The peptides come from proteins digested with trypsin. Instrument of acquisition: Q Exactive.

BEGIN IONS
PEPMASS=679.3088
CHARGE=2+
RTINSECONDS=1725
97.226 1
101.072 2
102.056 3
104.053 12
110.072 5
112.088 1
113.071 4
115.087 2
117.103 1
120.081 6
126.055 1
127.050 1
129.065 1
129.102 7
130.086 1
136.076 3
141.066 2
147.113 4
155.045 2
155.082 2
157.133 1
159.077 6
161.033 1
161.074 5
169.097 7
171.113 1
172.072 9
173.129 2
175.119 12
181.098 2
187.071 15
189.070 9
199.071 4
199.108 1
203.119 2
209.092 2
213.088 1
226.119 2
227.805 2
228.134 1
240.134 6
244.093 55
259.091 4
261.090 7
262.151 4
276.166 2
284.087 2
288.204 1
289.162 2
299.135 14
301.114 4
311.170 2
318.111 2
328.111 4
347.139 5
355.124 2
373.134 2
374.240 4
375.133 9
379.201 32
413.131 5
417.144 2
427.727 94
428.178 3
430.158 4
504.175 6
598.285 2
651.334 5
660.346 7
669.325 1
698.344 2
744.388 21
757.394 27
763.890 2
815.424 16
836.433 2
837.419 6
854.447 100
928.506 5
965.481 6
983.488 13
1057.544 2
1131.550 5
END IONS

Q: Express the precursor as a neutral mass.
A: The m/z less the proton mass (1.00728), all multiplied by 2, is 1356.603 Da.

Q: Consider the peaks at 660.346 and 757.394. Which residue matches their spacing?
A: The match is proline (P): gap 97.048, residue mass 97.053.

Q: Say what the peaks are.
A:
101.072: AG-CO internal
102.056: imm(E)
104.053: imm(M)
112.088: imm(R-NH3)
129.065: AG internal
155.082: PG internal
159.077: a2
161.074: GM-CO internal
172.072: GN internal
175.119: y1
187.071: b2
189.070: GM internal
228.134: NL internal
244.093: b3
261.090: ME internal
288.204: y2
299.135: PGGS internal
318.111: GME internal
347.139: a4
375.133: b4
379.201: y8^2
427.727: y9^2
504.175: b5
660.346: y7
757.394: y8
836.433: y9-H2O
837.419: y9-NH3
854.447: y9
965.481: y10-H2O
983.488: y10

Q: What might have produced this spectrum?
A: DAGMEPPGGSGNLR (0.99)

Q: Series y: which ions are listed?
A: y1, y2, y7, y8, y9 and y10.

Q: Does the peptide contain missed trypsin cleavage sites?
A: No, none.